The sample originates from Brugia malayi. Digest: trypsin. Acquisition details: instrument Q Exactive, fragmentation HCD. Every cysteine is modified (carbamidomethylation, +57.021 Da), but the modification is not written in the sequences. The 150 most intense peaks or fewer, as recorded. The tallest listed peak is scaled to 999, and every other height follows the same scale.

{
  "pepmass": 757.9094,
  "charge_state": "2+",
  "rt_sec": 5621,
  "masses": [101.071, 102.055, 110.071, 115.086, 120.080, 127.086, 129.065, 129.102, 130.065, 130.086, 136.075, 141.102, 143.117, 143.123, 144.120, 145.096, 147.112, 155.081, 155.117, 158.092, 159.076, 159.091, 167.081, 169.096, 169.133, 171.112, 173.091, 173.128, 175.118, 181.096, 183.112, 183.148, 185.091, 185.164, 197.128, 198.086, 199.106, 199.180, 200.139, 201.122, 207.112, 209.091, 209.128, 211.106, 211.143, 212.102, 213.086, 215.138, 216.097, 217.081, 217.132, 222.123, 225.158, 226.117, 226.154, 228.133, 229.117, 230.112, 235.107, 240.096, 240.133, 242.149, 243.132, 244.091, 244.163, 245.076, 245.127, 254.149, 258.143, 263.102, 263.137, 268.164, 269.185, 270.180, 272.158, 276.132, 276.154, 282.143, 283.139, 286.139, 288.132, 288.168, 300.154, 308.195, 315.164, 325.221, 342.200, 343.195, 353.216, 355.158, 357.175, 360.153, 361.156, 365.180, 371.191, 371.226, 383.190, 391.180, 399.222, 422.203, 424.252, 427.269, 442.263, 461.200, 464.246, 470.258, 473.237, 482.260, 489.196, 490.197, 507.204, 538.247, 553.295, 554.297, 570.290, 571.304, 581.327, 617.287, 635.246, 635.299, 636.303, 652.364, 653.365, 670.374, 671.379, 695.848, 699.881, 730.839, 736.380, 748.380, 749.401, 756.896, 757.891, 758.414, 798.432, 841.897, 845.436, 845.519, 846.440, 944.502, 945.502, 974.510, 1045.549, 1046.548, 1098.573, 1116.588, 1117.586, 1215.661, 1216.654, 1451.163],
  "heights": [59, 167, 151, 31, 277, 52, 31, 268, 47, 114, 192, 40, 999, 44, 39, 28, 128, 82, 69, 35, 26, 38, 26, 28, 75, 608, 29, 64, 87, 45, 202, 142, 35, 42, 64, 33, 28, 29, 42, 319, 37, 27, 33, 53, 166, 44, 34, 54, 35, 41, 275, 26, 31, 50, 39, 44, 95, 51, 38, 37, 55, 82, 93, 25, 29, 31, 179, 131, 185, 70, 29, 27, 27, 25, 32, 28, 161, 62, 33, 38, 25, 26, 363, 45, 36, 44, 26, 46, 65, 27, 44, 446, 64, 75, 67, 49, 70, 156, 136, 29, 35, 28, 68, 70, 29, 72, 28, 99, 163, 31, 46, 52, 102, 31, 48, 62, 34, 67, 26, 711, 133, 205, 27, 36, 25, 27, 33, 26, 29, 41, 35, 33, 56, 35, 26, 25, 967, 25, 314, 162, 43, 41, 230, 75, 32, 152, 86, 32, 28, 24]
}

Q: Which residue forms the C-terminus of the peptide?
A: Residue: lysine (K).

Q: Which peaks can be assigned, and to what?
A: 102.06 = imm(E), 120.08 = imm(F), 129.10 = y1-H2O, 130.09 = y1-NH3, 143.12 = a2, 144.12 = a2+i, 145.10 = internal-AT-CO, 147.11 = y1, 155.08 = internal-AT-H2O, 169.13 = internal-VP-CO, 171.11 = b2, 173.09 = internal-AT, 173.13 = internal-TV-CO, 183.11 = internal-TV-H2O, 183.15 = internal-PL-CO, 197.13 = internal-VP, 201.12 = internal-TV, 211.11 = internal-EV-H2O, 211.14 = internal-PL, 215.14 = internal-IE-CO, 217.08 = internal-DE-CO, 217.13 = internal-PF-CO, 229.12 = internal-EV, 235.11 = internal-FD-CO, 243.13 = internal-IE, 245.08 = internal-DE, 245.13 = internal-PF, 258.14 = y2-H2O, 263.10 = internal-FD, 272.16 = a3, 276.15 = y2, 282.14 = b3-H2O, 300.15 = b3, 308.20 = internal-PLP, 342.20 = internal-IEV, 360.15 = internal-PFD, 361.16 = internal-PFD+i, 371.23 = a4, 391.18 = y3, 399.22 = b4, 442.26 = a5, 464.25 = y8-NH3(2+), 470.26 = b5, 473.24 = internal-LPFD, 489.20 = internal-PFDE, 490.20 = internal-PFDE+i, 538.25 = y4, 553.30 = b6-H2O, 554.30 = b6-H2O+i, 570.29 = internal-PLPFD, 571.30 = b6, 617.29 = y5-H2O, 635.30 = y5, 636.30 = y5+i, 652.36 = b7-H2O, 653.37 = b7-H2O+i, 670.37 = b7, 671.38 = b7+i, 748.38 = y6, 845.44 = y7, 846.44 = y7+i, 944.50 = y8, 945.50 = y8+i, 1045.55 = y9, 1046.55 = y9+i, 1098.57 = y10-H2O, 1116.59 = y10, 1117.59 = y10+i, 1215.66 = y11

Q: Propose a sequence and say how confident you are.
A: GIEVATVPLPFDEK, probability 0.99

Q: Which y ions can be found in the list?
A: y1, y2, y3, y4, y5, y6, y7, y8, y9, y10 and y11.